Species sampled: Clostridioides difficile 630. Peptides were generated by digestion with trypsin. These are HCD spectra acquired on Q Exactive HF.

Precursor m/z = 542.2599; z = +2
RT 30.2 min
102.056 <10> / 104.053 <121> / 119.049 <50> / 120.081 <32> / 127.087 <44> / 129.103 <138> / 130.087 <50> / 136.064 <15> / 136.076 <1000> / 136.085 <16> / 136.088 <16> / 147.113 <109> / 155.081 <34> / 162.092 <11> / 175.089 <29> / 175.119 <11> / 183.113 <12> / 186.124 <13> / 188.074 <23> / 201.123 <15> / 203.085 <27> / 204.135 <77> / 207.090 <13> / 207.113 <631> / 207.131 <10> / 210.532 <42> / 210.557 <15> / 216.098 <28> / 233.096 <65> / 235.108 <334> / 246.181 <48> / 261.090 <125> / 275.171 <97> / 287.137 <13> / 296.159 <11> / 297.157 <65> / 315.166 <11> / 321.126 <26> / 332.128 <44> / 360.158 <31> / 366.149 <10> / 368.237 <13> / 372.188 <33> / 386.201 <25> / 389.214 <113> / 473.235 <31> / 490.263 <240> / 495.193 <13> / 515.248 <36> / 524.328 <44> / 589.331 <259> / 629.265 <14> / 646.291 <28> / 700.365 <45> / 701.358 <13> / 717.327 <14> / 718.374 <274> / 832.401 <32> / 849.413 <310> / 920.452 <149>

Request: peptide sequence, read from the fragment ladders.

The precursor appears at m/z 542.2599 with charge 2+; its neutral mass is 1082.505 Da.

y series read C-terminus first; origin at water plus a proton (19.018):
y1 147.113: +128.095 = K
y2 204.135: +57.022 = G
y3 275.171: +71.036 = A
y4 389.214: +114.043 = N
y5 490.263: +101.049 = T
y6 589.331: +99.068 = V
y7 718.374: +129.043 = E
y8 849.413: +131.039 = M
y9 920.452: +71.039 = A
End of the y ladder to MH+: 163.06 = Y

b series, N-terminal end first, starting from the mass of a proton (1.007):
b2 235.108: +234.101 = tentatively A + Y, or F + S, or H + P, order unknown
b3 366.149: +131.041 = M
b4 495.193: +129.044 = E

Result: YAMEVTNAGK, 1082.507 Da (calculated).

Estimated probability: 99%
Interpreted peaks: 102.056 Imm-E, 104.053 Imm-M, 129.103 y1-H2O, 130.087 y1-NH3, 136.076 Imm-Y, 147.113 y1, 175.089 AM-CO internal, 183.113 VT-H2O internal, 186.124 y2-H2O, 201.123 VT internal, 203.085 AM internal, 204.135 y2, 207.113 a2, 216.098 TN internal, 233.096 ME-CO internal, 235.108 b2, 261.090 ME internal, 275.171 y3, 287.137 TNA internal, 297.157 VTN-H2O internal, 315.166 VTN internal, 332.128 AME internal, 360.158 MEV internal, 366.149 b3, 372.188 y4-NH3, 386.201 VTNA internal, 389.214 y4, 473.235 y5-NH3, 490.263 y5, 495.193 b4, 589.331 y6, 700.365 y7-H2O, 718.374 y7, 849.413 y8, 920.452 y9